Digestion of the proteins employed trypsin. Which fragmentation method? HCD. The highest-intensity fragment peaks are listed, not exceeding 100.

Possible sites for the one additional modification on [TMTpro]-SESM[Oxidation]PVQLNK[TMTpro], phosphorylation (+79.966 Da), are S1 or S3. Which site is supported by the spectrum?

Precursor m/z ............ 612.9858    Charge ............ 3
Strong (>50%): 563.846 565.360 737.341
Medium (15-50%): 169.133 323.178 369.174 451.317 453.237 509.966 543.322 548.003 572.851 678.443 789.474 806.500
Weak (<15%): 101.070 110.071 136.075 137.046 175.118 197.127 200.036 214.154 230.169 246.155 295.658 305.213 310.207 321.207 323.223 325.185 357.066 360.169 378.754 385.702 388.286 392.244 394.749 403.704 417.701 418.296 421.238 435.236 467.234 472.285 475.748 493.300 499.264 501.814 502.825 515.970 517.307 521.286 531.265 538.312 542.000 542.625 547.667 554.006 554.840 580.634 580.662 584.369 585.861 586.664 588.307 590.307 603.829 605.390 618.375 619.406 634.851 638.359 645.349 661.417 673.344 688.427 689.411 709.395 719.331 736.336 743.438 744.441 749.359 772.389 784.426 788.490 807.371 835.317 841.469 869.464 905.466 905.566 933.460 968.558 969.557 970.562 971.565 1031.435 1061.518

The site is S3, and the peptide is written [TMTpro]-SES[Phospho]M[Oxidation]PVQLNK[TMTpro]. b1 at 392.244 and b2 at 521.286 will fit S3 but will not fit S1.

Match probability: 0.99
Labelled peaks:
- 101.070: imm. Q
- 305.213: tag ion
- 325.185: int PVQ
- 392.244: b1
- 451.317: y1
- 501.814: y6^2+
- 521.286: b2
- 565.360: y2
- 590.307: b3-H3PO4
- 661.417: y3-NH3
- 678.443: y3
- 737.341: b4-H3PO4
- 788.490: y4-H2O
- 789.474: y4-NH3
- 806.500: y4
- 835.317: b4
- 905.566: y5
- 933.460: b6-H3PO4
- 1031.435: b6
- 1061.518: b7-H3PO4